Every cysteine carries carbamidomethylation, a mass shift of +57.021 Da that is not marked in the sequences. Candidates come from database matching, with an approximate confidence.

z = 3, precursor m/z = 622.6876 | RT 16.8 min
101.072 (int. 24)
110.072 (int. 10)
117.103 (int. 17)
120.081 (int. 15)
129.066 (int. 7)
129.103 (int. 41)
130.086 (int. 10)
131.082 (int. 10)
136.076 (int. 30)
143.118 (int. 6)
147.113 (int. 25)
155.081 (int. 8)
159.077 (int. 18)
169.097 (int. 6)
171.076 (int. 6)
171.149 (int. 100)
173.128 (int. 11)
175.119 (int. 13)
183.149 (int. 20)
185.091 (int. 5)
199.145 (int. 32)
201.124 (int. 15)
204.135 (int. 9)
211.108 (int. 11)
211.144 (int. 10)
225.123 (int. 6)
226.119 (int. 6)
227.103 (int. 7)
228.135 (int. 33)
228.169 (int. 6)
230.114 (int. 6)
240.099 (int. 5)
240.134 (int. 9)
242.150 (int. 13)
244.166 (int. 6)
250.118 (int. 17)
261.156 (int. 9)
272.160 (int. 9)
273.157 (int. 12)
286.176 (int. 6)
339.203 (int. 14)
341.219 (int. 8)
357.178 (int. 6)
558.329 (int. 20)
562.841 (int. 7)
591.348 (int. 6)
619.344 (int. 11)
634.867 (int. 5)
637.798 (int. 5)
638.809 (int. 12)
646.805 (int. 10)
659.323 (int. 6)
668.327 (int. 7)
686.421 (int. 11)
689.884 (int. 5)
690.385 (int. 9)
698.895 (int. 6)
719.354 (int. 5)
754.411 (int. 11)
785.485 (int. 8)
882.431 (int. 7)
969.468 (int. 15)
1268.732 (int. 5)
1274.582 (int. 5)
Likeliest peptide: VQLQESGPELVKPGASVK
Certainty: probable
Mods: none; Monoisotopic mass: 1865.0258 Da; Precursor mass error: +8.1 ppm; Bond coverage: 9 of 17; Specificity: one end was not made by the enzyme; Stretches of unproven order: V1-Q2, Q4-E5, P8-L10, P13-V17
Peaks accounted for: 147.11 is y1; 558.33 is y6; 686.42 is y7; 785.49 is y8; 562.84 is y11++; 591.35 is y12++; 1268.73 is y13; 634.87 is y13++; 228.14 is b2; 341.22 is b3; 129.10 is y1-H2O; 130.09 is y1-NH3; 228.17 is y2-H2O; 690.39 is y14-H2O++; 754.41 is y15-H2O++; 211.11 is b2-NH3; 668.33 is b6-NH3; 226.12 is int(PGA); 101.07 is immonium Q

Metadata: Cleavage enzyme: trypsin. Fragmentation: HCD; instrument: Q Exactive HF.